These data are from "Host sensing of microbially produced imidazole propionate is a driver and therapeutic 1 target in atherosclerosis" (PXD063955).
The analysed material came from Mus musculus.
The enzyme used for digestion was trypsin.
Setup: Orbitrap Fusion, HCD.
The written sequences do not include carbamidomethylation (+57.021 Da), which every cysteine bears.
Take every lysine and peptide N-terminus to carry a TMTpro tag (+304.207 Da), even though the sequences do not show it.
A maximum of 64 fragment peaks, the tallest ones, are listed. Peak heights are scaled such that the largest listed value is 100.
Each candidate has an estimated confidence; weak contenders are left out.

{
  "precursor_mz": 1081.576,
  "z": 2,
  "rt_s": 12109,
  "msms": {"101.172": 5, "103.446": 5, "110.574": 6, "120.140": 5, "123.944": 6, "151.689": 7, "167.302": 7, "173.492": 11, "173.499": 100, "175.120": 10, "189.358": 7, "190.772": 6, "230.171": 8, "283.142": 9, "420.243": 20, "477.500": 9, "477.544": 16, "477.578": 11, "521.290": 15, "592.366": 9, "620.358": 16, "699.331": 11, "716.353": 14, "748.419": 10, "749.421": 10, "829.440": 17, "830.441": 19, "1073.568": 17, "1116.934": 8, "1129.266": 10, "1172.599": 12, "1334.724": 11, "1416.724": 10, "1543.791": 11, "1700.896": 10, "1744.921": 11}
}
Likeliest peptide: DTVQLETLELPQGCVR (99%)
Modifications: only the fixed ones
Molecular formula: C86[13C]7H157N23[15N]2O31S
Monoisotopic mass: 2161.1374 Da
Share of listed intensity explained: 28%
Backbone bonds with an ion: 7 of 15
Protein: Peptidyl-prolyl cis-trans isomerase FKBP10 (Fkbp10, Q61576)
Location: 265-280
Species: Mus musculus
Measured neutral mass: 2161.137 Da
Peak assignments: {"y1": 175.12, "internal PQG": 283.14, "b1": 420.24, "b2": 521.29, "a3": 592.37, "b3": 620.36, "y6-NH3": 699.33, "y6": 716.35, "b4": 748.42, "y7": 829.44}